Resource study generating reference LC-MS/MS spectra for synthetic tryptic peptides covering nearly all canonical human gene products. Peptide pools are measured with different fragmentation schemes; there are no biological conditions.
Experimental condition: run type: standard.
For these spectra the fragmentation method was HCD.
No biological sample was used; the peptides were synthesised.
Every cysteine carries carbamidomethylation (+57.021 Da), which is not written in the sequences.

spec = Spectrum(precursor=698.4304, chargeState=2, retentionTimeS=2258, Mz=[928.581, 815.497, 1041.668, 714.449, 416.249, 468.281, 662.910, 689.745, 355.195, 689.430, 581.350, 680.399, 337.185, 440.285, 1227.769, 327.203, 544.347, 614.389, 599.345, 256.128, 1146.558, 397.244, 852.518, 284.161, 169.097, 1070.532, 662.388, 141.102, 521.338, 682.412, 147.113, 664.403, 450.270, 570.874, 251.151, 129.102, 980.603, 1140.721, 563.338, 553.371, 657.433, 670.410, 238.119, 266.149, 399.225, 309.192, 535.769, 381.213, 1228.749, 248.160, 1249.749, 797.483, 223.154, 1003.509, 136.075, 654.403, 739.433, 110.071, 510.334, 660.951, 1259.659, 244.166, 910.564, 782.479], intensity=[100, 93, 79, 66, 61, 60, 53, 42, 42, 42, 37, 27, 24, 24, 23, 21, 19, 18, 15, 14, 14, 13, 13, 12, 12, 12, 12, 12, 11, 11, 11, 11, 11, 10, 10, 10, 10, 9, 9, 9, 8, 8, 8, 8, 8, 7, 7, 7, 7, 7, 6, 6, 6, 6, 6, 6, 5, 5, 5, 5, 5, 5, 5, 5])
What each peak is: 147.113: y1, 248.160: y2, 416.249: y4, 544.347: y5, 657.433: y6, 714.449: y7, 815.497: y8, 928.581: y9, 1041.668: y10, 521.338: y10++, 1140.721: y11, 570.874: y11++, 1227.769: y12, 614.389: y12++, 662.910: y13++, 169.097: b2, 256.128: b3, 355.195: b4, 468.281: b5, 682.412: b7, 739.433: b8, 852.518: b9, 980.603: b10, 1249.749: b13, 129.102: y1-H2O, 399.225: y4-NH3, 797.483: y8-H2O, 910.564: y9-H2O, 654.403: y13-NH3++, 238.119: b3-H2O, 337.185: b4-H2O, 450.270: b5-H2O, 664.403: b7-H2O, 141.102: a2, 327.203: a4, 440.285: a5, 689.430: precursor-H2O++, 266.149: internal PSV-H2O, 284.161: internal PSV, 397.244: internal PSVI
Top candidate: APSVIITGLKPATK (0.99)
Cleavages seen: 12 of 13
Observed mass: 1394.846 Da
Stretches of unproven order: P11-A12